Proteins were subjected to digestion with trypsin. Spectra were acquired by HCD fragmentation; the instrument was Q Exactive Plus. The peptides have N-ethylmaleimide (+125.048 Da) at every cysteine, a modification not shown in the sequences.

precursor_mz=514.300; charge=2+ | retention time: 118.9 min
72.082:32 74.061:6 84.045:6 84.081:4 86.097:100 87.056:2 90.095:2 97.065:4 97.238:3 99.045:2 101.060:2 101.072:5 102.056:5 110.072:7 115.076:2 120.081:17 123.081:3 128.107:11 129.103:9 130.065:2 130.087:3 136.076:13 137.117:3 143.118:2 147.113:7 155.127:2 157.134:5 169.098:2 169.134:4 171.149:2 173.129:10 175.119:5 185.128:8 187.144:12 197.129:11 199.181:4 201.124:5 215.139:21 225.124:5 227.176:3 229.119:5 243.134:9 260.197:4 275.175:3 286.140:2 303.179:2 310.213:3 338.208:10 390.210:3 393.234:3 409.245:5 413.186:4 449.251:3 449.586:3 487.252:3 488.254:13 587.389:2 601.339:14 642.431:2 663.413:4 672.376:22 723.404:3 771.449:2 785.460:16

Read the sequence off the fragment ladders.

Neutral precursor mass: 1026.585 Da, from m/z 514.300 at charge 2+.

y ladder, starting at 19.018 for water plus a proton, read from the C-terminus:
y1 147.113: +128.095 = K
y2 260.197: +113.084 = L/I
y3 488.254: +228.057 = C(+125.05)
y4 601.339: +113.085 = L/I
y5 672.376: +71.037 = A
y6 785.460: +113.084 = L/I
From the last y ion to the whole peptide (MH+): 242.13 = perhaps E + L/I, or K + N (order unknown)

These steps get as far as [242.13 Da]LALCLK, leaving the gaps open. Each L may be isoleucine.

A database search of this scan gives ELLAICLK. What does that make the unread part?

242.13 = EL (calculated 242.127)
Total: 1026.578 Da calculated, 1026.585 Da from the precursor.

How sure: 99%
Fragment assignments:
immonium L/I	86.10
y5	672.38
a2	215.14
y6	785.46
y4	601.34
y3	488.25
b3-18	338.21
b2	243.13
y1-18	129.10
internal LA	185.13
y1	147.11
immonium E-18	84.05
a1	102.06
internal LA-28	157.13
b2-18	225.12
b4-18	409.25
internal LL-28	199.18
immonium K-17	84.08
internal AIC	413.19
y2	260.20
y6^2	393.23
internal LL	227.18
y1-17	130.09